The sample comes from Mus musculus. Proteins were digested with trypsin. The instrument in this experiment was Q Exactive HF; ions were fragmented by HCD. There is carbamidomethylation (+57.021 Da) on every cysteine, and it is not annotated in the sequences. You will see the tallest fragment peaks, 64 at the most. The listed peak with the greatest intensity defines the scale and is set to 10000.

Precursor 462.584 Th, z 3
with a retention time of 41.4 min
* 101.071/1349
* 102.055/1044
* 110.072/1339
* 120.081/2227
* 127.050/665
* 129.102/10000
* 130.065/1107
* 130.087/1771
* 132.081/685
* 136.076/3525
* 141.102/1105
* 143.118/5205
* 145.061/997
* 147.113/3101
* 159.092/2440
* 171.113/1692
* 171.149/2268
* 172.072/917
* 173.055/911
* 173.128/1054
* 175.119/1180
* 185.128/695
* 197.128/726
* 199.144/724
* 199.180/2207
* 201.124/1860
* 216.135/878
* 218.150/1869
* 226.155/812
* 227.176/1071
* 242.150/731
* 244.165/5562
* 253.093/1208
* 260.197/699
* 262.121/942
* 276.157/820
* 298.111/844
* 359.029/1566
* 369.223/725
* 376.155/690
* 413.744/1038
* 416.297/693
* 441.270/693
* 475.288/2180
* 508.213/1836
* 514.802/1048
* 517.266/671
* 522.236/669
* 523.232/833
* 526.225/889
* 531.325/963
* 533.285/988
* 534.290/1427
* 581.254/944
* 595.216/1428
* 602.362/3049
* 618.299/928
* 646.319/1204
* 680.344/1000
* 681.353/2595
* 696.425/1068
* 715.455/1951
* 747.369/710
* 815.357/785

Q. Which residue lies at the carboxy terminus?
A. Lysine, symbol K.

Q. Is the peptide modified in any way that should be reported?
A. No, there is none to report.

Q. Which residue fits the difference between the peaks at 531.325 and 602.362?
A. Delta = 71.037; match: alanine (A) (residue mass 71.037).

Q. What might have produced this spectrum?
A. DGQELQIADRIK (confidence 99%)

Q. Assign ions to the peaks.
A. 147.11 (y1), 260.20 (y2), 416.30 (y3), 531.33 (y4), 602.36 (y5), 173.06 (b2), 129.10 (y1-H2O), 130.09 (y1-NH3), 413.74 (y7-NH3(2+)), 145.06 (a2), 101.07 (immonium Q), 102.06 (immonium E)

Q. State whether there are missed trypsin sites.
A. The enzyme failed to cut after R10, giving a count of 1.

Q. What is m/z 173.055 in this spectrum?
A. m/z 173.055 is assigned as b2, that is, the first 2 residues (DG), charge 1+.

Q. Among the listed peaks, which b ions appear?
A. b2.